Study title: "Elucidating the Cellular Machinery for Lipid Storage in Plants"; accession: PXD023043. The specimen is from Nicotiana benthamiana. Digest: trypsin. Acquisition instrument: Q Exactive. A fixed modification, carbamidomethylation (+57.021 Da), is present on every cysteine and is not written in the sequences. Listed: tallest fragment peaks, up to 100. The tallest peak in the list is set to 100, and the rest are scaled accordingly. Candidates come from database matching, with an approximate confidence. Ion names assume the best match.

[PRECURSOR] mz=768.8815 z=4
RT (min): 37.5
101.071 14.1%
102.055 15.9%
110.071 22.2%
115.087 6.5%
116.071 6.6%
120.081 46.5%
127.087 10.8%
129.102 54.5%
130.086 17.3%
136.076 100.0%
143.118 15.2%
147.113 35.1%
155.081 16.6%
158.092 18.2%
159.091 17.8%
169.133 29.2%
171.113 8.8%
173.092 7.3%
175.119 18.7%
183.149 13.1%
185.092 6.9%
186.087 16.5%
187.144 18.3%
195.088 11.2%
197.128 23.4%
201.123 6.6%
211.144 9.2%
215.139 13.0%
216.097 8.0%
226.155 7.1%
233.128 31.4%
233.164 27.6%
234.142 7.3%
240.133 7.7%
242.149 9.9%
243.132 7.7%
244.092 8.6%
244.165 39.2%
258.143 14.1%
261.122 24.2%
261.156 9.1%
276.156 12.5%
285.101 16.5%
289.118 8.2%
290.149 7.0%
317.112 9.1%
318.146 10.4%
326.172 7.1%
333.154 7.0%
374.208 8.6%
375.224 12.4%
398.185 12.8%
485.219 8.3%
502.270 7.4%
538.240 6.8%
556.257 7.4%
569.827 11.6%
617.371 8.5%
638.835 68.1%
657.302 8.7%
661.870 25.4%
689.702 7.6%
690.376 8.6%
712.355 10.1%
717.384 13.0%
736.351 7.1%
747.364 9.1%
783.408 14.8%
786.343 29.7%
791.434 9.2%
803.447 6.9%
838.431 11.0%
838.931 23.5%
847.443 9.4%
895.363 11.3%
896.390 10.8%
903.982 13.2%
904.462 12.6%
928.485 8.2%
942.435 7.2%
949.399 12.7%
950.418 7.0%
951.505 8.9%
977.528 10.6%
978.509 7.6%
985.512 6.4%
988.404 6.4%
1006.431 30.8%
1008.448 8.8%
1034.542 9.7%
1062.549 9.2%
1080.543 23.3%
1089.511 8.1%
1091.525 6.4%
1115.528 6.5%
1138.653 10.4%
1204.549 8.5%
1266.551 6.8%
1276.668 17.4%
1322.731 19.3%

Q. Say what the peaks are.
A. y1 +K at 147.113, y2 +E at 276.156, y3 +V at 375.224, y10 at 1138.653, y10^2 at 569.827, y12 +PS at 1322.731, y12^2 at 661.870, y14^2 +NE at 783.408, y15^2 +Q at 847.443, y16^2 +L at 903.982, y17^2 +Y at 985.512, y18^3 +P at 689.702, y19^2 +G at 1062.549, b2 +M(+15.99)H at 285.101, b3 +L at 398.185, b4 +S at 485.219, b5 +A at 556.257, b6 +T at 657.302, b7 +E at 786.343, b8 +Y at 949.399, b9 +G at 1006.431, b11 +PY at 1266.551, y1-H2O at 129.102, y1-NH3 at 130.086, y2-H2O at 258.143, y13-H2O^2 at 717.384, y15-H2O^2 at 838.431, y15-NH3^2 at 838.931, b5-H2O at 538.240, b9-CH4SO at 942.435, internal YGP at 318.146, internal PYL at 374.208, imm. Q at 101.071, imm. E at 102.055, imm. H at 110.071, imm. Y at 136.076

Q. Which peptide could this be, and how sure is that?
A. M(+15.99)HLSATEYGPYLQNEPSPLHTTTIVEK
Confidence: 0.99
Runners-up: none

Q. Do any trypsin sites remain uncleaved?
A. Missed sites: 0.

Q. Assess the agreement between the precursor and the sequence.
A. The calculated m/z is 768.8800, so the error is +1.9 ppm.

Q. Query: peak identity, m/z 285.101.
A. The ion b2 gives the peak at m/z 285.101; it corresponds to the first 2 residues (MH), charge 1+.